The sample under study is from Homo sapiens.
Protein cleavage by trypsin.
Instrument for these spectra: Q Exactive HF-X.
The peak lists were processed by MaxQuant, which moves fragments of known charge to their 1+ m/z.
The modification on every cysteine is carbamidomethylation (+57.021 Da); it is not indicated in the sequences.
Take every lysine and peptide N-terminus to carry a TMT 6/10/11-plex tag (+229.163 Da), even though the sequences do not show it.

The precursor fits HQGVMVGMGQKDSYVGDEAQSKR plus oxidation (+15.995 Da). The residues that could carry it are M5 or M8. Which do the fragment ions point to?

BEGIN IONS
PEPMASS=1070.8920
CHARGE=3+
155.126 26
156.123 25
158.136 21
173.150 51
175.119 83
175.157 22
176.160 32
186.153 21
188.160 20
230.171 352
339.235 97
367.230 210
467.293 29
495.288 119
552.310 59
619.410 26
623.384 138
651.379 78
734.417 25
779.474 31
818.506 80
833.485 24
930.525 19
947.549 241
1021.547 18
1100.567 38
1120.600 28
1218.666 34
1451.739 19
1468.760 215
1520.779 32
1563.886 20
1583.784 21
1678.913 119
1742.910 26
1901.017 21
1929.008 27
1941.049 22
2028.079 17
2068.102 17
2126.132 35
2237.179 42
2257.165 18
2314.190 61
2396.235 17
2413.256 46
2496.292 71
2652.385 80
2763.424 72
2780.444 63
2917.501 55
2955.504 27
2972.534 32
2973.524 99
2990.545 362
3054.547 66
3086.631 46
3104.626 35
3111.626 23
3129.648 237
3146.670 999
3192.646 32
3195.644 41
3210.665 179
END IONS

It is M5, and not M8, that fits y16 at 2257.165, y17 at 2314.190 and y18 at 2413.256. The modification lies on M5, hence HQGVM[Oxidation]VGMGQKDSYVGDEAQSKR.

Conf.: high, 99%
Fragment matches: 230.171 -> whole tag, 947.549 -> y6, 1468.760 -> y11, 367.230 -> b1, 3210.665 -> parent, 623.384 -> a4, 1678.913 -> b12-CH4SO, 495.288 -> b2, 339.235 -> a1, 175.119 -> y1, 2652.385 -> y21-CH4SO, 818.506 -> y5, 651.379 -> b4, 2496.292 -> y19-CH4SO, 2780.444 -> y22-CH4SO, 2314.190 -> y17, 552.310 -> b3, 2413.256 -> y18, 2126.132 -> y15, 1218.666 -> y9, 467.293 -> a2, 1929.008 -> b14-CH4SO, 619.410 -> y3, 1742.910 -> b12, 734.417 -> b5-CH4SO, 833.485 -> b6-CH4SO, 1941.049 -> y13, 1583.784 -> y12, 1563.886 -> b11-CH4SO, 1451.739 -> y11-NH3, 930.525 -> y6-NH3, 1021.547 -> b8-CH4SO, 2257.165 -> y16, 2028.079 -> b15-CH4SO, 2396.235 -> y18-NH3